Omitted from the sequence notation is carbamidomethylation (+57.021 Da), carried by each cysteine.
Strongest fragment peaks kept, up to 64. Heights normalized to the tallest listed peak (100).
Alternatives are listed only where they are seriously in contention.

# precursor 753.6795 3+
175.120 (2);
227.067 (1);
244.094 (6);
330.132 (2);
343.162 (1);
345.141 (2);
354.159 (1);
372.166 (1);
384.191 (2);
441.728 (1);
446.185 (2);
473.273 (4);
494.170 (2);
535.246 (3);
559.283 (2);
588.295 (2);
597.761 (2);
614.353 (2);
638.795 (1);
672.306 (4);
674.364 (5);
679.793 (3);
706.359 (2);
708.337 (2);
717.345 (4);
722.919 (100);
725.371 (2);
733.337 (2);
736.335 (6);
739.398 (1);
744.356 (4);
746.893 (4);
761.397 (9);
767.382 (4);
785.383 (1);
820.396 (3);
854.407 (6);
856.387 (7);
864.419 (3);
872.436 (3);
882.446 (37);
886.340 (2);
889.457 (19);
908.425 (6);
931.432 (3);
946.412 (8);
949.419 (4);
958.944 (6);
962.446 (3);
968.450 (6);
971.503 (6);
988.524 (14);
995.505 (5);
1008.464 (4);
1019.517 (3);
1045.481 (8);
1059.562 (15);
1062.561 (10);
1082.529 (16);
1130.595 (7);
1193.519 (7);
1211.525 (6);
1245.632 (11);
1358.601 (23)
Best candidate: unassigned

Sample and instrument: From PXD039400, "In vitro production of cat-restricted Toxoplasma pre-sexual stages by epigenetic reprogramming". Species listed for the study: Homo sapiens and Toxoplasma gondii RH. The sample: strain: RH AP2XII-1 mAID / AP2XI-2 mAID; material: infected human foreskin fibroblast cells; genotype: AP2XII-1 and AP2XI-2 conditional double knockdown (auxin-inducible degron); treatment: indole-3-acetic acid (AP2 depletion); time: 48 h; medium: DMEM with 10% fetal bovine serum. The protease here was trypsin. Recorded on Q Exactive HF.